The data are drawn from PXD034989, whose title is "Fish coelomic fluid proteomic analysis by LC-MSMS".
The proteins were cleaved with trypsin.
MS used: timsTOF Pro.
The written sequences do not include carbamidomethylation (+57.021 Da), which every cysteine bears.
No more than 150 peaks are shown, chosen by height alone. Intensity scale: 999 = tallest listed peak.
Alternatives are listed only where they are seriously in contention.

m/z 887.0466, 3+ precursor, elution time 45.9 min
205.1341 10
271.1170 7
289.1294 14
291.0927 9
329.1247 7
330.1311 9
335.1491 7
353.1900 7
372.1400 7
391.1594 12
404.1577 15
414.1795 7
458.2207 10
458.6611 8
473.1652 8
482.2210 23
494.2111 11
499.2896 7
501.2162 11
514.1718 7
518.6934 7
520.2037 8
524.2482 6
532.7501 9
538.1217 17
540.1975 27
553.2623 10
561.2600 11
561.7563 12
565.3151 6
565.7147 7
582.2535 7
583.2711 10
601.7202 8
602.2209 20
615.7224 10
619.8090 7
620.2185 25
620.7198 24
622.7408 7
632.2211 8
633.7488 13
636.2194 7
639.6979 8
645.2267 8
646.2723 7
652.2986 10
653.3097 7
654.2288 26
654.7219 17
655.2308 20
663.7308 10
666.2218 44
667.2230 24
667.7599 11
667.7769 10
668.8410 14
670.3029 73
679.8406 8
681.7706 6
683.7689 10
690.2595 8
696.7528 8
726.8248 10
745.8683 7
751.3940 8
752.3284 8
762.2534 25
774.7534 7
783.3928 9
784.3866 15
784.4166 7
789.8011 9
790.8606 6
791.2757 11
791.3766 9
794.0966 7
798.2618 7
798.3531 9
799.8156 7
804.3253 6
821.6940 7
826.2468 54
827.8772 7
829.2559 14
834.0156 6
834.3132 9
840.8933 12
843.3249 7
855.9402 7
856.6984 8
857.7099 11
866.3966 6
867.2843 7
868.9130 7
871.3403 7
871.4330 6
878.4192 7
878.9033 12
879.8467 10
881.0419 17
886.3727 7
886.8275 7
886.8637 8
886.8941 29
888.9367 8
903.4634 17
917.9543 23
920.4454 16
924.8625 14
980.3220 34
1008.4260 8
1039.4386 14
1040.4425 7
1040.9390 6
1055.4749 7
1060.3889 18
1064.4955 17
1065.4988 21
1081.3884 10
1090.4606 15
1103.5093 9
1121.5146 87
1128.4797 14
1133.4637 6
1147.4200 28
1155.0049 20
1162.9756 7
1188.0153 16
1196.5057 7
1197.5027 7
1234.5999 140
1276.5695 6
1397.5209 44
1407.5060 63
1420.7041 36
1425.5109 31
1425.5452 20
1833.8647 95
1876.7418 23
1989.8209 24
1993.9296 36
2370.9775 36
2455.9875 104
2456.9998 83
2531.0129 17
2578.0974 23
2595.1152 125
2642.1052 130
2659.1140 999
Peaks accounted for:
m/z 482.2210: y(4)
m/z 583.2711: y(5)
m/z 670.3029: y(6)
m/z 783.3928: y(7)
m/z 920.4454: y(8)
m/z 1064.4955: y(10)
m/z 532.7501: y(10)^2+
m/z 1121.5146: y(11)
m/z 561.2600: y(11)^2+
m/z 1234.5999: y(12)
m/z 1420.7041: y(14)
m/z 790.8606: y(15)^2+
m/z 868.9130: y(17)^2+
m/z 1833.8647: y(18)
m/z 1993.9296: y(19)
m/z 1128.4797: y(21)^2+
m/z 2370.9775: y(22)
m/z 289.1294: b(2)
m/z 404.1577: b(3)
m/z 666.2218: b(5)
m/z 826.2468: b(6)
m/z 980.3220: b(8)
m/z 540.1975: b(9)^2+
m/z 620.2185: b(10)^2+
m/z 663.7308: b(11)^2+
m/z 1425.5109: b(12)
m/z 1876.7418: b(17)
m/z 1989.8209: b(18)
m/z 2455.9875: b(22)
m/z 652.2986: y(6)-18
m/z 524.2482: y(10)-17^2+
m/z 1103.5093: y(11)-18
m/z 271.1170: b(2)-18
m/z 602.2209: b(5)-64
m/z 762.2534: b(6)-64
m/z 654.7219: b(11)-18^2+
m/z 1407.5060: b(12)-18
m/z 789.8011: b(14)-17^2+
m/z 1397.5209: a(12)
m/z 881.0419: p-18^3+
m/z 2659.1140: p
m/z 391.1594: int. KDM[Oxidation]
m/z 414.1795: int. CPGV
m/z 538.1217: int. DM[Oxidation]DC
m/z 561.7563: y(11)^2+ isotope
m/z 620.7198: b(10)^2+ isotope
m/z 667.2230: b(5) isotope
m/z 1065.4988: y(10) isotope
m/z 2456.9998: b(22) isotope
Leading candidate: CKDM[Oxidation]DCPGVCSVLGGSHISTYDGK (confidence 99%)
Elemental formula: C107H171N31O40S4 | Monoisotopic mass: 2658.1182 Da | Explained intensity: 66% | Bond coverage: 18 of 23 | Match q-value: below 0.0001 | Measured neutral mass: 2658.118 Da | Stretches of unproven order: C1-K2, M4-D5, G15-S16, Y21-D22, G23-K24